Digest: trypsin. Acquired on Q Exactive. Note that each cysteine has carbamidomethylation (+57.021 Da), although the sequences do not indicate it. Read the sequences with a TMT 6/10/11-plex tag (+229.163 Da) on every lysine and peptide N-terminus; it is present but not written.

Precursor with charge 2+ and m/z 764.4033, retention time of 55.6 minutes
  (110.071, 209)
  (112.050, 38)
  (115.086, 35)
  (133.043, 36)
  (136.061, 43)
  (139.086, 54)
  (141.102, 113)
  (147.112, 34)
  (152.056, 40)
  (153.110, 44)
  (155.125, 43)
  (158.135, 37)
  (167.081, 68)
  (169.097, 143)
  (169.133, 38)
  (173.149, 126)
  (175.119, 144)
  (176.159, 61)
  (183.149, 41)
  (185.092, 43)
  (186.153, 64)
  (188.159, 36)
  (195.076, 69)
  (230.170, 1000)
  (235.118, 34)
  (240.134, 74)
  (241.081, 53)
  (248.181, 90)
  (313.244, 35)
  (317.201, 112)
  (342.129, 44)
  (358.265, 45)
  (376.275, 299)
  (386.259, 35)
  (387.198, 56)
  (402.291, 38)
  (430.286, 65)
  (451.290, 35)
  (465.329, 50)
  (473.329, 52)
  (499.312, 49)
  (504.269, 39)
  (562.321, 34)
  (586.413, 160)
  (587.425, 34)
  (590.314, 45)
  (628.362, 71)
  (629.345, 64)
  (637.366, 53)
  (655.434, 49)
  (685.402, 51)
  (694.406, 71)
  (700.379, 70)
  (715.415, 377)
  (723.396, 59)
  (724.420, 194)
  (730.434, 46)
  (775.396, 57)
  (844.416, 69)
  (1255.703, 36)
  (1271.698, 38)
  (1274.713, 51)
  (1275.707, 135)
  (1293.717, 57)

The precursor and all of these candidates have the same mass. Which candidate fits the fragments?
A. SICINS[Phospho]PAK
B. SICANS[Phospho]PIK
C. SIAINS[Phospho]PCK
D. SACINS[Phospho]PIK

B
Match counts for b and y ions: 4 for A, 6 for B, 3 for C and 4 for D.

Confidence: 0.99
Peaks accounted for:
| m/z | ion |
|---|---|
| 133.043 | C(cam) immonium |
| 230.170 | tag ion |
| 317.201 | b_1 |
| 358.265 | y_1-H2O |
| 376.275 | y_1 |
| 402.291 | a_2 |
| 430.286 | b_2 |
| 562.321 | a_3 |
| 586.413 | y_3 |
| 590.314 | b_3 |
| 655.434 | y_4-H3PO4 |
| 715.415 | precursor-H3PO4++ |
| 775.396 | b_5 |
| 844.416 | b_6-H3PO4 |